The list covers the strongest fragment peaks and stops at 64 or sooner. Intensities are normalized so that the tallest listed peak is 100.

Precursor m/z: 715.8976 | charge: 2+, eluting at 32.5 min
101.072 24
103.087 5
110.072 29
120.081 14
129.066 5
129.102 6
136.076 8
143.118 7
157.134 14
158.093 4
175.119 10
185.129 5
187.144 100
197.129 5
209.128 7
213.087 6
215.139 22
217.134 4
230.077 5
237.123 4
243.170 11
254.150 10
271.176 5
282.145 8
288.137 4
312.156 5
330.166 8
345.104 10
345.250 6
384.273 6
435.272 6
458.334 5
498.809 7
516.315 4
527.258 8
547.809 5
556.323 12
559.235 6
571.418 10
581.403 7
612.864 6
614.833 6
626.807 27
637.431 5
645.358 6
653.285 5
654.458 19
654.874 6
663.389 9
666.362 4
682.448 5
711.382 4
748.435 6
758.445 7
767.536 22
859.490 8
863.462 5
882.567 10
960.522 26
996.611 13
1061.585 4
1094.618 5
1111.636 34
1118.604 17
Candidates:
- ALQGTTTLEEVLR, probability 99%
Modified residues: none
Molecular formula: C61H107N17O22
Calculated monoisotopic mass: 1429.7777 Da
Mass error: +2.1 ppm
Matched intensity: 17%
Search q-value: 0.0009
Measured neutral mass: 1429.781 Da
Peak annotations: 101.072: immonium Q, 157.134: a2, 158.093: y1-NH3, 175.119: y1, 185.129: b2, 271.176: y2-NH3, 516.315: y4, 614.833: y11-H2O++, 645.358: y5, 758.445: y6, 859.490: y7, 1061.585: y9, 1118.604: y10

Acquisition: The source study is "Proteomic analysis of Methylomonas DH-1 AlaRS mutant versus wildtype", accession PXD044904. The origin of the sample is Methylomonas sp. Sample details: strain: DH-1; material: cells; medium: nitrate mineral salts medium with 20% methane. The protease here was trypsin. Acquisition details: instrument Q Exactive Plus, fragmentation HCD.